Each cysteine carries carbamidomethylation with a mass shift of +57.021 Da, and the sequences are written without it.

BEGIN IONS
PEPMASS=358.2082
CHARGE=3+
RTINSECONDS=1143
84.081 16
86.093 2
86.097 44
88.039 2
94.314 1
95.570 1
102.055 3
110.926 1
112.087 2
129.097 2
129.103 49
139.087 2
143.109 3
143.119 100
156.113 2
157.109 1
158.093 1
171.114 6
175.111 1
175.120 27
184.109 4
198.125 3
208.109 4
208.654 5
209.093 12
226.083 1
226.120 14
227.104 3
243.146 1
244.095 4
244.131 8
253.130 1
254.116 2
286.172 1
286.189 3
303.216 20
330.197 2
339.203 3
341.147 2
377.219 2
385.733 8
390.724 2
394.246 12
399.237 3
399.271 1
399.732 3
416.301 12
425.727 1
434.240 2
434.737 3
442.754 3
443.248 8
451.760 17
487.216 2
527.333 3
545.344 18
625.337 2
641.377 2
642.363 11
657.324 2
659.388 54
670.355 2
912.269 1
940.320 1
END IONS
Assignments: y1 +R 175.120; y2 +K 303.216; y3 +I 416.301; y3^2+ 208.654; y4 +E 545.344; y5 +N 659.388; y5^2+ 330.197; y6^2+ +K 394.246; y7^2+ +D 451.760; y8^3+ +I 339.203; b2 +GI 171.114; b6 657.324; y1-18 157.109; y1-17 158.093; y2-17 286.189; y3-17 399.271; y4-18 527.333; y5-18 641.377; y5-17 642.363; y6-17^2+ 385.733; y7-18^2+ 442.754; y7-17^2+ 443.248; a2 143.119; internal-NE-18 226.083; internal-KN 243.146; internal-NE 244.095; internal-DK 244.131; internal-DKNE 487.216; K-17 immonium 84.081; L/I immonium 86.097; D immonium 88.039; E immonium 102.055; R-17 immonium 112.087
First choice: GIDKNEIKR
Estimated confidence: 0.99
Calculated mass: 1071.6037 Da
Intensity explained: 75%
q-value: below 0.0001
Source protein: Elongation factor Tu (tuf, A0A2G9IHV0)
Organism: Prevotella intermedia
Residues the ladder does not order: none

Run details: This sample is of Prevotella intermedia ATCC 25611 = DSM 20706 origin. Sample conditions: strain: ATCC 25611. Protein digestion was performed with trypsin. Run on Orbitrap Fusion Lumos.